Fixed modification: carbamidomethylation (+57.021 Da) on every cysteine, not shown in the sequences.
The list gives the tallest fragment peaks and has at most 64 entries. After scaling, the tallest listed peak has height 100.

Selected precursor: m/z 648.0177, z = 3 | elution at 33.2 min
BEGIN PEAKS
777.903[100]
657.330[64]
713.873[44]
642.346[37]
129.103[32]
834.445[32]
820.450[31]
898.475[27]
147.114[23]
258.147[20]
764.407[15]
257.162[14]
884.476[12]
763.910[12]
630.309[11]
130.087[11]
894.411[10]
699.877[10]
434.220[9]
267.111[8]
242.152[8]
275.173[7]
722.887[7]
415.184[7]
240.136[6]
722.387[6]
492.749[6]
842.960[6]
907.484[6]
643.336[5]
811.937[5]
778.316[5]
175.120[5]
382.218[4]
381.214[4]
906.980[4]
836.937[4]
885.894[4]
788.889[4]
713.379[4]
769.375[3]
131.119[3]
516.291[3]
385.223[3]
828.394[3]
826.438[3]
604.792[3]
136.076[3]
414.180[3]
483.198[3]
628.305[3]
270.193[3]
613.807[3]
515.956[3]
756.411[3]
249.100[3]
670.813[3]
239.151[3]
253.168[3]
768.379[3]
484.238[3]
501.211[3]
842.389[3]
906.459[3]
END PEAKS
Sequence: LRDENAERLSEIQLQK, confident
Mods: none | Molecular formula: C81H140N26O29 | Monoisotopic mass: 1941.0280 Da | Bonds covered: 10 of 15 | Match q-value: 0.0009 | Neutral mass: 1941.031 Da | Order not shown by the fragments: L1-R2, E4-N5, A6-E7, L9-E11
Identified fragments: 147.11 [y1]; 275.17 [y2]; 836.94 [y14^2]; 270.19 [b2]; 385.22 [b3]; 628.31 [b5]; 828.39 [b7]; 492.75 [b8^2]; 657.33 [b11^2]; 713.87 [b12^2]; 777.90 [b13^2]; 834.45 [b14^2]; 898.48 [b15^2]; 129.10 [y1-18]; 130.09 [y1-17]; 257.16 [y2-18]; 258.15 [y2-17]; 253.17 [b2-17]; 484.24 [b8-17^2]; 642.35 [precursor-17^3]; 242.15 [internal IQ]

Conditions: Digestion enzyme: trypsin. The spectra come from Orbitrap Exploris 480, and fragmentation was by HCD.